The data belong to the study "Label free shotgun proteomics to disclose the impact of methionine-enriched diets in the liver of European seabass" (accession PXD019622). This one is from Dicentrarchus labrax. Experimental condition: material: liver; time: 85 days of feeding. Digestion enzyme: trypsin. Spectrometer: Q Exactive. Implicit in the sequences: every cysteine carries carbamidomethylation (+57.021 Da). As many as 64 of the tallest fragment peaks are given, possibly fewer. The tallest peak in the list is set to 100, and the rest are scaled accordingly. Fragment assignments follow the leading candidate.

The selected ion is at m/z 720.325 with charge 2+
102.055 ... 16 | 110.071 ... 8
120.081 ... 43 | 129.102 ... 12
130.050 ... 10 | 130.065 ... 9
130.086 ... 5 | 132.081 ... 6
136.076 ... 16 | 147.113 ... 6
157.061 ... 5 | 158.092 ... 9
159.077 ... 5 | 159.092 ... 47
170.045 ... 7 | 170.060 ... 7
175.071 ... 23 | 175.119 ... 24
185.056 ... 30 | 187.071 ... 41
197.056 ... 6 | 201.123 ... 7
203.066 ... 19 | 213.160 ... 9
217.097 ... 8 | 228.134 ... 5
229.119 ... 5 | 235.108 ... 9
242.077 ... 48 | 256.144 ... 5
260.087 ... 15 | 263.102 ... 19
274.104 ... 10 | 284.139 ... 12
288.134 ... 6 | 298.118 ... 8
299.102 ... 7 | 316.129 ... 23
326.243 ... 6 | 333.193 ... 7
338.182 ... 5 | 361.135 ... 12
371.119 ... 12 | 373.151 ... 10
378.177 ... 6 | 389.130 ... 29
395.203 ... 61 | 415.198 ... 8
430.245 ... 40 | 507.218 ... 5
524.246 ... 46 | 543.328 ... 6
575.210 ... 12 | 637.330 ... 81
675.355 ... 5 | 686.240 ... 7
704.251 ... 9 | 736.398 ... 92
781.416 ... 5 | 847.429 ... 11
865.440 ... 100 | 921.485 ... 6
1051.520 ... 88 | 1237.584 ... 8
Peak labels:
y1 +R: 175.119
y2 +Y: 338.182
y3 +G: 395.203
y4 +E: 524.246
y5 +I: 637.330
y6 +V: 736.398
y7 +E: 865.440
y8 +W: 1051.520
y10 +GE: 1237.584
b2 +DS: 203.066
b3 +G: 260.087
b4 +E: 389.130
b5 +W: 575.210
b6 +E: 704.251
y1-NH3: 158.092
y3-NH3: 378.177
y4-NH3: 507.218
y7-H2O: 847.429
b2-H2O: 185.056
b3-H2O: 242.077
b4-H2O: 371.119
b6-H2O: 686.240
a2: 175.071
a4: 361.135
int(GE-CO): 159.077
int(GE): 187.071
int(EV-CO): 201.123
int(VI): 213.160
int(EV): 229.119
int(SGE): 274.104
int(EW-CO): 288.134
int(EW-H2O): 298.118
int(EW): 316.129
int(GEW): 373.151
int(WEV): 415.198
immonium E: 102.055
immonium Y: 136.076
immonium W: 159.092
Interpretation: DSGEWEVIEGYR
Confidence in the match: secure
Runners-up: nothing close
Theoretical neutral mass: 1438.6365 Da
Share of listed intensity explained: 79%
Backbone bonds with an ion: 10 of 11
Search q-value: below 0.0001
From protein: Glutamate dehydrogenase 1, mitochondrial (LOC127361278, A0A8P4K0K0)
Species: Dicentrarchus labrax
Stretches of unproven order: D1-S2